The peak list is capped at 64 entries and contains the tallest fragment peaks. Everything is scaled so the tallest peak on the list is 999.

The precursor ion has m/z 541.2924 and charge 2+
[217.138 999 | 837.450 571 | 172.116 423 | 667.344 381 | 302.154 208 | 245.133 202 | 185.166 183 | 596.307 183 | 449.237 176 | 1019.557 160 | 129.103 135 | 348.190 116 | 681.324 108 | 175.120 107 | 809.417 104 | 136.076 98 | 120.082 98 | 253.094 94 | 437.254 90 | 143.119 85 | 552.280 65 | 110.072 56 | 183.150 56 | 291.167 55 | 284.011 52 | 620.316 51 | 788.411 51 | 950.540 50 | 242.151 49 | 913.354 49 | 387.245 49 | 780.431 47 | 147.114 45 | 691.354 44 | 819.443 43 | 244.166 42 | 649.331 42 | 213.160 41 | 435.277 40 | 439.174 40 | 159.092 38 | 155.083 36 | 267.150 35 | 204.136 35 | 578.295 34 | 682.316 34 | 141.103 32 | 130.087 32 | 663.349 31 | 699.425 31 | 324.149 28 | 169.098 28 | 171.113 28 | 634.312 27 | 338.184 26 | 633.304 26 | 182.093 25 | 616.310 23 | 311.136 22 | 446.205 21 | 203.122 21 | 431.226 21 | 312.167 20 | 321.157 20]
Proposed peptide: MIGIAFTGSGK (confidence 99%)
Modified residues: none
Chemical formula: C48H80N12O14S
Calculated monoisotopic mass: 1080.5638 Da
Bonds covered: 10 of 10
Protein match: Probable ATP-dependent RNA helicase DDX41 (DDX41, Q9UJV9)
Protein's organism: Homo sapiens
Observed mass: 1080.570 Da
Order not fixed by the main ion series: none
Annotation:
120.082	Imm-F
129.103	y1-18
130.087	y1-17
143.119	int(IG-28)
147.114	y1
171.113	int(IG)
204.136	y2
217.138	a2
242.151	int(GIA)
245.133	b2
291.167	y3
302.154	b3
348.190	y4
431.226	y5-18
449.237	y5
578.295	y6-18
596.307	y6
649.331	y7-18
667.344	y7
780.431	y8
819.443	y9-18
837.450	y9
950.540	y10

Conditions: The analysed material came from Homo sapiens. Fragmentation technique: HCD.